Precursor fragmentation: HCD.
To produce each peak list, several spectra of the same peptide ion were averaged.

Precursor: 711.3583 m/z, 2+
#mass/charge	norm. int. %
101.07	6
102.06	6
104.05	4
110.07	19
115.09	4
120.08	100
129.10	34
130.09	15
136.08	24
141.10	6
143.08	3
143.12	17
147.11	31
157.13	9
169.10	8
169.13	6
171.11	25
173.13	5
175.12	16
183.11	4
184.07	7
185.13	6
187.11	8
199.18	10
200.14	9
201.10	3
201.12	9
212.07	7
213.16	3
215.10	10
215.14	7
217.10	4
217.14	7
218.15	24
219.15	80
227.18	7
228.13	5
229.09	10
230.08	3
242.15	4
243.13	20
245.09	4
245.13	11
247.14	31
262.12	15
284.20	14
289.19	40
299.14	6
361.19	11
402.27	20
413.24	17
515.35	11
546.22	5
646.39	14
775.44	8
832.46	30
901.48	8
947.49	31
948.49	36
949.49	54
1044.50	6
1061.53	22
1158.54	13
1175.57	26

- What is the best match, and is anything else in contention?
  VFNNN[+0.9840]GEMLIAAK (high, 99%)

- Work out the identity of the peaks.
  102.06,immonium E
104.05,immonium M
115.09,int(AA-CO)
120.08,immonium F
129.10,y1-H2O
130.09,y1-NH3
143.08,int(AA)
147.11,y1
157.13,int(IA-CO)
185.13,int(IA)
199.18,int(LI-CO)
200.14,y2-H2O
201.10,int(NN-CO)
201.12,y2-NH3
217.14,int(ML-CO)
218.15,y2
219.15,a2
227.18,int(LI)
229.09,int(NN)
230.08,int(NN[+0.9840])
245.13,int(ML)
247.14,b2
262.12,int(FN)
289.19,y3
361.19,b3
402.27,y4
515.35,y5
646.39,y6
775.44,y7
832.46,y8
947.49,y9
948.49,y9 13C
1044.50,y10-NH3
1061.53,y10
1158.54,y11-NH3
1175.57,y11

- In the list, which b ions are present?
  b2 and b3.

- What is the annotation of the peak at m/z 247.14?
  Assignment for m/z 247.14: b2, i.e. the first 2 residues (VF), charge 1+.

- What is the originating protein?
  Probable dimethyl sulfoxide reductase chain YnfF (ynfF, P77783), residues 735 to 747.

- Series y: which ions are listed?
  y1, y2, y3, y4, y5, y6, y7, y8, y9, y10 and y11.